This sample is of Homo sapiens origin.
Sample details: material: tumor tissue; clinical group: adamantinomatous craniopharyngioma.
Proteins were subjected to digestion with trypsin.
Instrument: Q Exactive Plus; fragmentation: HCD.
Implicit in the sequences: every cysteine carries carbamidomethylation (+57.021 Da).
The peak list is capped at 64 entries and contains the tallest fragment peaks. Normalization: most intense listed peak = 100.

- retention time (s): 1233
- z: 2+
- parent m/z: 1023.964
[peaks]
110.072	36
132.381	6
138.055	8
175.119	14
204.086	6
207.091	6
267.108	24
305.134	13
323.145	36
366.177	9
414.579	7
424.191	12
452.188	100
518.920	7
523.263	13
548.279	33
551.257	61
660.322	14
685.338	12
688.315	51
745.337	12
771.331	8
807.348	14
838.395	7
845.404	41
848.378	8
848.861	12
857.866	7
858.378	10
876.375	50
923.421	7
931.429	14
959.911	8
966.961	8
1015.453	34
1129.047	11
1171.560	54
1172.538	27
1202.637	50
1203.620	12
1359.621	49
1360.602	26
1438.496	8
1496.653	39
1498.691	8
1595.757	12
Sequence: GQHEVHGMP(+15.99)SANTHNTWK
Probability: 80%
Runners-up: GQHEVHGMPSANTH(+15.99)NTWK, probability 10%; GQHEVHGM(+15.99)PSANTHNTWK, probability 10%
The peaks do not settle the modification site.
Taxon: Homo sapiens | Precursor neutral mass: 2045.913 Da
Fragment assignments for the leading candidate: b4+ at 452.188, b5+ at 551.257, y10+ at 1171.560, b6+ at 688.315, b8+ at 876.375, y12+ at 1359.621, y13+ at 1496.653, b3+ at 323.145, imm. H at 110.072, p-NH3++ at 1015.453, y4+ at 548.279, internal HE at 267.108, y16++ at 931.429, a6+ at 660.322, b15++ at 807.348, b3-H2O+ at 305.134, a5+ at 523.263, b16-H2O++ at 848.861, b7+ at 745.337, y5+ at 685.338, a4+ at 424.191, y14+ at 1595.757, b8-H2O+ at 858.378, internal HEV at 366.177, a8+ at 848.378, b16++ at 857.866